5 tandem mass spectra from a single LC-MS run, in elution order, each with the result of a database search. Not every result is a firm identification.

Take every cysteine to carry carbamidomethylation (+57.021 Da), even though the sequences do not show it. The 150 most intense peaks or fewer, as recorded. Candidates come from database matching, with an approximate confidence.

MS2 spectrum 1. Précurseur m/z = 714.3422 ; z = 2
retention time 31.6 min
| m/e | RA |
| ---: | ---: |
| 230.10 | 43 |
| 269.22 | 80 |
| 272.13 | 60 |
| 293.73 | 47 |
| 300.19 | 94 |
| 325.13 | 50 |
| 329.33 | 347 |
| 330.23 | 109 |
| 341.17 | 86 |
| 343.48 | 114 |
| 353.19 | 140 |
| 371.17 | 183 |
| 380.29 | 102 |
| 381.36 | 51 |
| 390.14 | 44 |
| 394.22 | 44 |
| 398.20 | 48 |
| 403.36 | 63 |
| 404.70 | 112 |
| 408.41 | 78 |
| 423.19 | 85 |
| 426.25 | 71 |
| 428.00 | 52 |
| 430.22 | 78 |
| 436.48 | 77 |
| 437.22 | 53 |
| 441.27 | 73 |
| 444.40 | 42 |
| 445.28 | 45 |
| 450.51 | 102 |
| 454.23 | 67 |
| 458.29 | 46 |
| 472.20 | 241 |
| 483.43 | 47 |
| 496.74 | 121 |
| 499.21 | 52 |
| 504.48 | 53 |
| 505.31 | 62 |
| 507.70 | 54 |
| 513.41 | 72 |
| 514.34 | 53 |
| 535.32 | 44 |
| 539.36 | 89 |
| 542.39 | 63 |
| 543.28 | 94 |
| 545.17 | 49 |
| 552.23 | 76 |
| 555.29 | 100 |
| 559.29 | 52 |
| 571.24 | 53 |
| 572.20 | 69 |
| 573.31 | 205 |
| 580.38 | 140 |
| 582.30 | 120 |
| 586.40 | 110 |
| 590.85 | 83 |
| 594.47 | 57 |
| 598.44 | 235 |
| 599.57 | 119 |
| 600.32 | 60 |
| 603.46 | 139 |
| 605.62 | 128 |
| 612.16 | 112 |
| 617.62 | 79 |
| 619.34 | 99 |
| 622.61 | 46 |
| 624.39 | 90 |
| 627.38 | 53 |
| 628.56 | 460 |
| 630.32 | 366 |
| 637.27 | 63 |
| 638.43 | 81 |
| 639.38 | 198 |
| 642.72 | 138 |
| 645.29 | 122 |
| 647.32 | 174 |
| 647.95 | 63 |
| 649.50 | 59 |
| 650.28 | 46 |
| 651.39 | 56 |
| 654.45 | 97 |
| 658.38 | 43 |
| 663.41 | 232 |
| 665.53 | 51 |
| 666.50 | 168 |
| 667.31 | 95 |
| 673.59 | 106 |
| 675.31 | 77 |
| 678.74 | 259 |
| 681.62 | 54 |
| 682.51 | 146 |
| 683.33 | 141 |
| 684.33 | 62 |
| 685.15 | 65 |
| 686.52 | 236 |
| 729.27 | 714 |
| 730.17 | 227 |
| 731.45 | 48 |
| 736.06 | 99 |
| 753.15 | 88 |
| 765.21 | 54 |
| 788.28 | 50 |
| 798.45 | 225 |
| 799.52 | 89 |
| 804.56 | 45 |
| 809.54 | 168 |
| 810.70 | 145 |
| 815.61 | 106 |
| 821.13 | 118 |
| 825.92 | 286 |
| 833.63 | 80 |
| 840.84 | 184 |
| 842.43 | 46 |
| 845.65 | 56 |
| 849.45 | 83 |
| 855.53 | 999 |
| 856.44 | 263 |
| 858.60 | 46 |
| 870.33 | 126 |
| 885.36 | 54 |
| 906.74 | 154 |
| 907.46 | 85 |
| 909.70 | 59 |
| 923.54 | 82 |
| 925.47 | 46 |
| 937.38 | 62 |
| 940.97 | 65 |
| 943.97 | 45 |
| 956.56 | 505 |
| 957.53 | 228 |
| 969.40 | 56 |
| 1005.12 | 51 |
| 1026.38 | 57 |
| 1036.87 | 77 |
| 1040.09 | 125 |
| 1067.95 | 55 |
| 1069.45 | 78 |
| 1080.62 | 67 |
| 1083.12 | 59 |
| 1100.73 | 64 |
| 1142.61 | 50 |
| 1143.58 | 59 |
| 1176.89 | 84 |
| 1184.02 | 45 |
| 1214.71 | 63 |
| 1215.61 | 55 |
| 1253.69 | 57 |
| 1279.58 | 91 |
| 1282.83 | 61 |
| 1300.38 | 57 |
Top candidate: unknown
Observed mass: 1426.670 Da

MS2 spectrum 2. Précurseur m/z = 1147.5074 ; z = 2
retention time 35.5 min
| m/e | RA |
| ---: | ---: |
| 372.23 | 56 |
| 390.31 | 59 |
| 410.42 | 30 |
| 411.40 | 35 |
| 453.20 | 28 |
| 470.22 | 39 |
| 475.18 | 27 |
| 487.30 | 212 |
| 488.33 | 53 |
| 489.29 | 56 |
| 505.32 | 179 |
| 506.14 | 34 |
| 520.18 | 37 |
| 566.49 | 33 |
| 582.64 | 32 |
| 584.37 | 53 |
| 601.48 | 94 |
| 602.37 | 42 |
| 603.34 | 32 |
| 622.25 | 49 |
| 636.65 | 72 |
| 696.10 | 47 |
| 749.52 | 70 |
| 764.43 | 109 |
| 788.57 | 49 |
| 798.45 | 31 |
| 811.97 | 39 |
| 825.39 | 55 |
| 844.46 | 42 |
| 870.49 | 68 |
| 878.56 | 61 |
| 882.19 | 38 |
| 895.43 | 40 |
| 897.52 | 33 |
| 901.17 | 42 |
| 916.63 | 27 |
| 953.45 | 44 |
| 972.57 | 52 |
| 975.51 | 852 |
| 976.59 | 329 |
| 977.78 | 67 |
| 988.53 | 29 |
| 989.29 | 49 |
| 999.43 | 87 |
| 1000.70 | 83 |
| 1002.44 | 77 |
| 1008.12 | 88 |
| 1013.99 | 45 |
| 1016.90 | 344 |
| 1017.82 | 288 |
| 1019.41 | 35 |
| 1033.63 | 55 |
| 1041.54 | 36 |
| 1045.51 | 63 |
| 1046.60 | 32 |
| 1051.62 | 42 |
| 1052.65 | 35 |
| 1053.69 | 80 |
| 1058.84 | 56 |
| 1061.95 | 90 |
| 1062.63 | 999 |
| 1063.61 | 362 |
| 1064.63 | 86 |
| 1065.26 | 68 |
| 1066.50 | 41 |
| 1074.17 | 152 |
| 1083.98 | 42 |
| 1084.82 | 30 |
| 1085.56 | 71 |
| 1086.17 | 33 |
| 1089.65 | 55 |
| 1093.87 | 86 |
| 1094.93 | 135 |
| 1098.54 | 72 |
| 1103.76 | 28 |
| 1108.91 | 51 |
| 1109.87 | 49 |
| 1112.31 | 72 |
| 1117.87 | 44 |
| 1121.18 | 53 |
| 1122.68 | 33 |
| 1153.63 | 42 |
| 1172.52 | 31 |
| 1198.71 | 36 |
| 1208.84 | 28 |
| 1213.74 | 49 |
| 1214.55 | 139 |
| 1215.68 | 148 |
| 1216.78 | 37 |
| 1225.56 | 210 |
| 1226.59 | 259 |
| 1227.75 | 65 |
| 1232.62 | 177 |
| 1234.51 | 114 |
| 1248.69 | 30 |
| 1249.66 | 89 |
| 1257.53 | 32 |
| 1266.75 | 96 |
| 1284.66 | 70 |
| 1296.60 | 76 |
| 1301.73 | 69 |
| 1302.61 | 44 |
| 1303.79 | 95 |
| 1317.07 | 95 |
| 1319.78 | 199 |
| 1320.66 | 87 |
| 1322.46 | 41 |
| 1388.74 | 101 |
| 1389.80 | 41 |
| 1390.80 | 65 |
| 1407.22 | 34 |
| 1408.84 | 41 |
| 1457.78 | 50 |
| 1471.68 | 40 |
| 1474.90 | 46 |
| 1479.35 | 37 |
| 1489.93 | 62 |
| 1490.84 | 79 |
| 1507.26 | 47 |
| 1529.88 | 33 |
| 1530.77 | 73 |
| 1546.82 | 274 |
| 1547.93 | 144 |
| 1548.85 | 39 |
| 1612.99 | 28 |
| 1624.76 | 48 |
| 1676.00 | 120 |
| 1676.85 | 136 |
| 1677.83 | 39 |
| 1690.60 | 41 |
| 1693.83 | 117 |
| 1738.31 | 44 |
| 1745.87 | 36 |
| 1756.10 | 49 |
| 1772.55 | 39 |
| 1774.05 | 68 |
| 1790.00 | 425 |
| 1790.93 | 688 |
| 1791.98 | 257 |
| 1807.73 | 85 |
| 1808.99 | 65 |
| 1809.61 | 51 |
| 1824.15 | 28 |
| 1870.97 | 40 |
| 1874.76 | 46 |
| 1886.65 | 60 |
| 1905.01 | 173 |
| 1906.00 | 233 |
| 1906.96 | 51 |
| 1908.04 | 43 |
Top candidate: FNKN(+0.98)NEGTYYSPNYNPQSR (fair); else FNKNN(+0.98)EGTYYSPNYNPQSR (speculative)
Taxon: Homo sapiens
Observed mass: 2293.000 Da
Assignments (best match):
y_9: 1062.63
y_8: 975.51
b_15-NH3: 1790.93
y_15: 1790.00
y_9 isotope: 1063.61
y_17++ or b_17++: 1016.90
y_8 isotope: 976.59
y_13: 1546.82
b_15-NH3 isotope: 1791.98
y_4 or b_4-H2O: 487.30
y_10: 1225.56
b_11: 1319.78
b_4: 505.32
b_10: 1232.62
y_16 or b_16: 1905.01
y_18++: 1074.17
b_10-NH3: 1215.68
y_13 isotope: 1547.93
b_10-H2O: 1214.55
b_14-NH3: 1676.85
y_14: 1676.00
b_14: 1693.83
y_6: 764.43
y_11: 1388.74
y_5 or b_5-H2O: 601.48
y_17-H2O++ or b_17-H2O++: 1008.12
b_11 isotope: 1320.66
b_15: 1807.73
b_13: 1530.77
b_11-H2O: 1301.73
y_12: 1489.93
y_5-NH3: 584.37
b_7-NH3: 788.57
y_11 isotope: 1389.80
y_12-H2O: 1471.68
b_14-NH3 isotope: 1677.83
b_10-NH3 isotope: 1216.78
b_4 isotope: 506.14
y_13-NH3: 1529.88

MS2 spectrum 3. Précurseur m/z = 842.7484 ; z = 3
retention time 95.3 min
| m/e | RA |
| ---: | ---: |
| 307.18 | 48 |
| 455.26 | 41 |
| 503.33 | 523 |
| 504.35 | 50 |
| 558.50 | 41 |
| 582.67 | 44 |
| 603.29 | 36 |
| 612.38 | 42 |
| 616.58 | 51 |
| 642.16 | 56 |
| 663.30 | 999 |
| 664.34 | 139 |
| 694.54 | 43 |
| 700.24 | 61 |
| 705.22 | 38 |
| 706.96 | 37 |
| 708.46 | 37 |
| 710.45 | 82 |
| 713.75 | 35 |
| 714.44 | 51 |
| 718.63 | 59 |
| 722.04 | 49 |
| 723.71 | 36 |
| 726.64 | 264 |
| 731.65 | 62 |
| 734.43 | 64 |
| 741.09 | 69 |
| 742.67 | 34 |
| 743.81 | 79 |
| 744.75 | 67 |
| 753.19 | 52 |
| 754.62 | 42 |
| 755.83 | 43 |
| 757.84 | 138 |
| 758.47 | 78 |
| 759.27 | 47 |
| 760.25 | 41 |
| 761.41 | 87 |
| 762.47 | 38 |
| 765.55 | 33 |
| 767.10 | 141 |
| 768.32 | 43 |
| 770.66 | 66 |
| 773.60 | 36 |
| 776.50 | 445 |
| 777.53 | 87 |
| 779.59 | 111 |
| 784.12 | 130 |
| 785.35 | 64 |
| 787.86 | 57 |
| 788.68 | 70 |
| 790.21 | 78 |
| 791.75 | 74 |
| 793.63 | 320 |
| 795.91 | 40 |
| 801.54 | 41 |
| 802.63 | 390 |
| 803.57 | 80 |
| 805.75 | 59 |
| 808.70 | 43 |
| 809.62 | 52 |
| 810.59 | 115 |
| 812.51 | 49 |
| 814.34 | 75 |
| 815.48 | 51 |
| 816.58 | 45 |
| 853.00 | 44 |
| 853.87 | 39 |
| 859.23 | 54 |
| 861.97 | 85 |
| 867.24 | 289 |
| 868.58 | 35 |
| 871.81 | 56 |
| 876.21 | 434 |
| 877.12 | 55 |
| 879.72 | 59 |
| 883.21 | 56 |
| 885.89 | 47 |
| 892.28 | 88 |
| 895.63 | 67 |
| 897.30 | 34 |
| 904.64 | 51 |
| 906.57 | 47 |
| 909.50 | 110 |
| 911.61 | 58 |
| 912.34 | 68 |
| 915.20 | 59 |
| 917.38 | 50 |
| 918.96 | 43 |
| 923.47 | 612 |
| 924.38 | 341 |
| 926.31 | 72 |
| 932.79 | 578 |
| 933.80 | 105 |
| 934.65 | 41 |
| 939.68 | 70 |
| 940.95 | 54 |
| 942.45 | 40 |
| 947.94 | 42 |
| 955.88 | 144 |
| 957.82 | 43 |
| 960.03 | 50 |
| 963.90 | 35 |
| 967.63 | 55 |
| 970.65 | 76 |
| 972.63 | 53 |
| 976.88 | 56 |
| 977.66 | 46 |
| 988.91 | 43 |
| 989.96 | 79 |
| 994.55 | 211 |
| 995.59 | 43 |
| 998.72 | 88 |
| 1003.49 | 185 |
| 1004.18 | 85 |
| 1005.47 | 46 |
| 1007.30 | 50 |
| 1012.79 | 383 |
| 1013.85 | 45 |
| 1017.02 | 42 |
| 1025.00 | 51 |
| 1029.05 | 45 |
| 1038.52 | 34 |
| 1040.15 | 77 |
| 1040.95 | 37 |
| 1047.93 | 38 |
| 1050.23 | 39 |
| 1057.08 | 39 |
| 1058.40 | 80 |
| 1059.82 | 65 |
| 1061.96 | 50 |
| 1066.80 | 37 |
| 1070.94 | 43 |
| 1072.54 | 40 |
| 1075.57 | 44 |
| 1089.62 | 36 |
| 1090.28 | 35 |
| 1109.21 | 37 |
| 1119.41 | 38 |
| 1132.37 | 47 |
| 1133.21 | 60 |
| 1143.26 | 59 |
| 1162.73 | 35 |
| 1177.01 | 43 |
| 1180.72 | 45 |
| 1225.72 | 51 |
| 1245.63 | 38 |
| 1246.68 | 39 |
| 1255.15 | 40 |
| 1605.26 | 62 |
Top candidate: unassigned
Observed mass: 2525.223 Da

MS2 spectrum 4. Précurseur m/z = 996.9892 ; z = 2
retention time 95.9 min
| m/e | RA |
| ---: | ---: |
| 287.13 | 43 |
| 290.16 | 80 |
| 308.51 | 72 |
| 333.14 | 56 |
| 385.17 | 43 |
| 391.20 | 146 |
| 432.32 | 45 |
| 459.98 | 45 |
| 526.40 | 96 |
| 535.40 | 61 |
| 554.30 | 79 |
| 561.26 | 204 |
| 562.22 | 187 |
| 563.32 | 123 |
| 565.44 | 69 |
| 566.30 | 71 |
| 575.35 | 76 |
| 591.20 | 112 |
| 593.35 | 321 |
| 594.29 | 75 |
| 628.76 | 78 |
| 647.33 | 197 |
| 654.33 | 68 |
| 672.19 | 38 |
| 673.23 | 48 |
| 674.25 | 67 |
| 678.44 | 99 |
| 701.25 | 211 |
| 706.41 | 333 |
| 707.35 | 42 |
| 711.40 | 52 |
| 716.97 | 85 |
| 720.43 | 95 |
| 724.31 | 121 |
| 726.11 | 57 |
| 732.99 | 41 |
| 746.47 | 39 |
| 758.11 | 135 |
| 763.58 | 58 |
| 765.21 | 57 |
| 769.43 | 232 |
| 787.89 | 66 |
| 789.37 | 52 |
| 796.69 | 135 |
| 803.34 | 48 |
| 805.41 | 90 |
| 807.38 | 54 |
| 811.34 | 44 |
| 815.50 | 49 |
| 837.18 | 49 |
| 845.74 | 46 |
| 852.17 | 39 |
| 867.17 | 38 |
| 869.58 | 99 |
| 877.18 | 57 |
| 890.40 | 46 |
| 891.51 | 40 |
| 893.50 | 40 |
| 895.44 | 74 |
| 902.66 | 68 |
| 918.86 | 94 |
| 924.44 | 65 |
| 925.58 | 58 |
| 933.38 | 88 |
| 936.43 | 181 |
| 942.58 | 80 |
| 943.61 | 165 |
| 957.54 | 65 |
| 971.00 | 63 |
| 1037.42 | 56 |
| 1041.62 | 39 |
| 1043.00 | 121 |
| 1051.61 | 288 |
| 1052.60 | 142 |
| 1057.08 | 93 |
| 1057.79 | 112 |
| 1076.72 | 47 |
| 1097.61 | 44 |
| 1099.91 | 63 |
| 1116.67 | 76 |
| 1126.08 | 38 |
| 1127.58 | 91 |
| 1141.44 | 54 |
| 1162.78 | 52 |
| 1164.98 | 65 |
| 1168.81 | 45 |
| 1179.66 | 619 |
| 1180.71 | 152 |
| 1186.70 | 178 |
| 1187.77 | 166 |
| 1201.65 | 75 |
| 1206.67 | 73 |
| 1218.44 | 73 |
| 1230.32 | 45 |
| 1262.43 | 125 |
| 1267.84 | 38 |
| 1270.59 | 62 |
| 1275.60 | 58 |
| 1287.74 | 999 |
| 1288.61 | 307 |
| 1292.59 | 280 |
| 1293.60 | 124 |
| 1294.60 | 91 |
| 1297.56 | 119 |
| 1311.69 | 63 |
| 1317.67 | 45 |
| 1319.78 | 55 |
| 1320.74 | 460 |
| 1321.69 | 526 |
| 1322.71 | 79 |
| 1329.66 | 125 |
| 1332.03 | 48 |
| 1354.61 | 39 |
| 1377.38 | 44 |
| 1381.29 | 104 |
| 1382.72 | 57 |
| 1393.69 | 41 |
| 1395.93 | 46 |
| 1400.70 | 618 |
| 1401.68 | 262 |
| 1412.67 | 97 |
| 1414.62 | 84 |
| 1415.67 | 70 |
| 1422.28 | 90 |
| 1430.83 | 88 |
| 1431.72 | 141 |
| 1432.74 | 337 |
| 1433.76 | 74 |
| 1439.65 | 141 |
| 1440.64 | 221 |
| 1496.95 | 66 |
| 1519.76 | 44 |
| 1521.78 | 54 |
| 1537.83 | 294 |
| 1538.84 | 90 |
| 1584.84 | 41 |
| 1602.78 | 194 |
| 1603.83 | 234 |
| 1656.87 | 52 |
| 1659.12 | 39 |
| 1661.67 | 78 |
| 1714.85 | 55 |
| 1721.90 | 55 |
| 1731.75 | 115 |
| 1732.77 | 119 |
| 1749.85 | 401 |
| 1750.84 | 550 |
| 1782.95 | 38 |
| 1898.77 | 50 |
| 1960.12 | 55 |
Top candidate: (+27.99)-VQEAHLTEDQIFYFPK (good)
Taxon: Homo sapiens
Observed mass: 1991.964 Da
Order taken from the database: V1-Q2, P15-K16
Assignments:
y_10: 1287.74
b_10: 1179.66
y_11: 1400.70
b_14: 1749.85
b_6: 706.41
b_5: 593.35
y_10 isotope: 1288.61
y_12: 1537.83
b_9: 1051.61
b_11: 1292.59
y_11 isotope: 1401.68
b_13 isotope: 1603.83
y_12++: 769.43
y_5 or y_11++: 701.25
b_13: 1602.78
b_8: 936.43
y_9: 1186.70
y_9 isotope: 1187.77
b_10 isotope: 1180.71
y_3: 391.20
b_9 isotope: 1052.60
b_12: 1439.65
b_11 isotope: 1293.60
b_14-H2O isotope: 1732.77
b_14-H2O: 1731.75
y_8: 1057.79
a_6: 678.44
y_14++: 869.58
b_9++: 526.40
b_12++: 720.43
y_12 isotope: 1538.84
y_7: 942.58
y_4: 554.30
b_5-H2O: 575.35
b_5 isotope: 594.29
a_5: 565.44
y_10-NH3: 1270.59
b_11-NH3: 1275.60
y_11-H2O: 1382.72
a_14: 1721.90
b_7: 807.38
b_7-H2O: 789.37
y_12-H2O: 1519.76
b_3: 385.17
b_6 isotope: 707.35
b_13-H2O: 1584.84

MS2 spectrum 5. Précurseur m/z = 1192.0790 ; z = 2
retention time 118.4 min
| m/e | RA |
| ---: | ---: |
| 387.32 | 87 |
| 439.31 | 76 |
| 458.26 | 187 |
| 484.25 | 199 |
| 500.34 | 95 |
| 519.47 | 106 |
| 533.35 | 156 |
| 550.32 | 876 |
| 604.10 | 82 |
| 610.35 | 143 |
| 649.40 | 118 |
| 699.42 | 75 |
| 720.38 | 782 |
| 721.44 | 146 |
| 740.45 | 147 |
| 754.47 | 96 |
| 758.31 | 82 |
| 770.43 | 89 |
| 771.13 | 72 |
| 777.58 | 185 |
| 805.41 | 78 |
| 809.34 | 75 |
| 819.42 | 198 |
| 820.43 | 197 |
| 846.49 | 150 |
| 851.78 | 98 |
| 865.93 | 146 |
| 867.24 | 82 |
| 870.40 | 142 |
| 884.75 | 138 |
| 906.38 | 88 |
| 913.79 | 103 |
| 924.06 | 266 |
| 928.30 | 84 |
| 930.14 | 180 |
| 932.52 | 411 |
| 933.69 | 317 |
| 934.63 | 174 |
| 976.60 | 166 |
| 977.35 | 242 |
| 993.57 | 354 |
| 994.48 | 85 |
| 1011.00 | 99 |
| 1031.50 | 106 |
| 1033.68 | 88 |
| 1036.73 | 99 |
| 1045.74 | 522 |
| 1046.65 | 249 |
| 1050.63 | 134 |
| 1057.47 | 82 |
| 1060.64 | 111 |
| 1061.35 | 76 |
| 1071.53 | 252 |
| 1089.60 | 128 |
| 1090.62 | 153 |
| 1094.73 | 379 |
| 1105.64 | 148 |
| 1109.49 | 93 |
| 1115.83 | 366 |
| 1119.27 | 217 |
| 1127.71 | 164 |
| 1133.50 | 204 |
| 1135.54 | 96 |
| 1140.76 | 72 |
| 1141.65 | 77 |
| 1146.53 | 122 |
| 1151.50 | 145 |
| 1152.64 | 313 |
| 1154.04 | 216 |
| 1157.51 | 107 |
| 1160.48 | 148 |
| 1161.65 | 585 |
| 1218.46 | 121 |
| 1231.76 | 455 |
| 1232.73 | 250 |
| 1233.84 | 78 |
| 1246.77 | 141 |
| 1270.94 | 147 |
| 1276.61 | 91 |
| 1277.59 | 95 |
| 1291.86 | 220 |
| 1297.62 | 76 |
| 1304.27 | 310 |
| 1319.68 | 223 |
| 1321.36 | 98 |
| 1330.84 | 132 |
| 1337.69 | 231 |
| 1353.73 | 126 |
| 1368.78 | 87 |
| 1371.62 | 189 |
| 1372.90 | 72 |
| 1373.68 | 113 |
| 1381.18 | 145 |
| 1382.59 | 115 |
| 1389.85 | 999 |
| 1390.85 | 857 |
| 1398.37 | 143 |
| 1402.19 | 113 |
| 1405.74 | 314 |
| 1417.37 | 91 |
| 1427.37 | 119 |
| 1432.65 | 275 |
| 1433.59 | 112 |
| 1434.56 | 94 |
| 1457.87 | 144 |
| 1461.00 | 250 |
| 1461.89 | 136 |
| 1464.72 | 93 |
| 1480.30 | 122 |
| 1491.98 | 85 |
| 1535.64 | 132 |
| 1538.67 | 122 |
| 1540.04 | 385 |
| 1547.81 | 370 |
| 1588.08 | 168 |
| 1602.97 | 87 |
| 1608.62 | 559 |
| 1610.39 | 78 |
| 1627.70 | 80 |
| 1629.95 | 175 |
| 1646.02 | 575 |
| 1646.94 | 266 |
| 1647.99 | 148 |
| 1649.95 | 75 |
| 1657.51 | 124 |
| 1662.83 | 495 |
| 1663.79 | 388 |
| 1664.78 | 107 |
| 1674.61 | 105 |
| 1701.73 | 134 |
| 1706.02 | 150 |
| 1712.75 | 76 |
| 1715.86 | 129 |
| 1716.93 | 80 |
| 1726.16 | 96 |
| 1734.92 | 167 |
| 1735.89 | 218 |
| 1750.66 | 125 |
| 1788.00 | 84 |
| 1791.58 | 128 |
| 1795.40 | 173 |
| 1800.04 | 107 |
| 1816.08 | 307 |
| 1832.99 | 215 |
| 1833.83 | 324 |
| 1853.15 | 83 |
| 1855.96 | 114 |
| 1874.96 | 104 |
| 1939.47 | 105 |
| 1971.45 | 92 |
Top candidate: no reliable match
Observed mass: 2382.143 Da

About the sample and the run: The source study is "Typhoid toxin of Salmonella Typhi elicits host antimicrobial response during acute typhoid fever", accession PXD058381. The analysed material came from Homo sapiens. Plasma proteomics of human participants challenged with wild-type toxigenic or toxin-negative Salmonella Typhi, compared with uninfected baseline samples. The study asks which host proteins are released in response to typhoid toxin during bacteraemia. Recorded for this sample: material: blood plasma, immunodepleted of 14 abundant proteins. Protein digestion was performed with trypsin. MS/MS on LTQ Orbitrap Elite, fragmentation by CID. MS2 resolution: low (0.5 m/z tolerance).